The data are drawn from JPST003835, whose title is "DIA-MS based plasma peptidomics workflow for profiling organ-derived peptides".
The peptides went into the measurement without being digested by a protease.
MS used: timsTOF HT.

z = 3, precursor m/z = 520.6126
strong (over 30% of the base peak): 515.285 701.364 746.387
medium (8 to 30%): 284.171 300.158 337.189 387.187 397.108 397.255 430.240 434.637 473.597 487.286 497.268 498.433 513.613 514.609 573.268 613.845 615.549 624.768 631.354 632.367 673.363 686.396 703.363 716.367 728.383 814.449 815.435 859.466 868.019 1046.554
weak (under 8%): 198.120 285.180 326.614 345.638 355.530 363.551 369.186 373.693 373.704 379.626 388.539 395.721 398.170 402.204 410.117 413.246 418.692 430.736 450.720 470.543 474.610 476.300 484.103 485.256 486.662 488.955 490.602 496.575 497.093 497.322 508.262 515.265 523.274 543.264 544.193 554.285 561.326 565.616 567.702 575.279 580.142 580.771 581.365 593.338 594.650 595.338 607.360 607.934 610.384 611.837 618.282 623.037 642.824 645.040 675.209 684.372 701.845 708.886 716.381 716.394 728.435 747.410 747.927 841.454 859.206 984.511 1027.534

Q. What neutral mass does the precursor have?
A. Computed: 1558.816 Da. Method: (m/z − 1.00728) × 3.

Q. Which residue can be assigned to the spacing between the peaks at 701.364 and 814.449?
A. Observed 113.085, residue mass 113.084, matched to leucine or isoleucine (L/I).

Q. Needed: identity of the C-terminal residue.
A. Residue: lysine (K).

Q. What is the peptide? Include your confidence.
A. KSGELWLDAYLHK
Confidence in the match: almost certain

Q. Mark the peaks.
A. 746.387 y6, 701.364 b6, 515.285 b5, 859.466 y7, 631.354 y5, 673.363 a6, 387.187 internal-SGEL, 716.367 y12(2+), 814.449 b7, 514.609 precursor-18(3+), 497.268 b5-18, 728.383 y6-18, 284.171 y2, 487.286 a5, 430.240 y7(2+), 300.158 internal-GEL, 397.255 y3, 841.454 y7-18, 198.120 b2-18, 402.204 b4, 1027.534 y8-18, 373.693 y6(2+), 523.274 y8(2+)

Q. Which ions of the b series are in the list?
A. b4, b5, b6 and b7.

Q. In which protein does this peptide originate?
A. Acyl-CoA 6-desaturase (Fads2, Q9Z0R9), residues 432 to 444.

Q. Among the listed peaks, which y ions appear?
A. y2, y3, y5, y6, y7, y8 and y12.

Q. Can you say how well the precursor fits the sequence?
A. The mass error is +1.0 ppm, as the calculated m/z is 520.6121.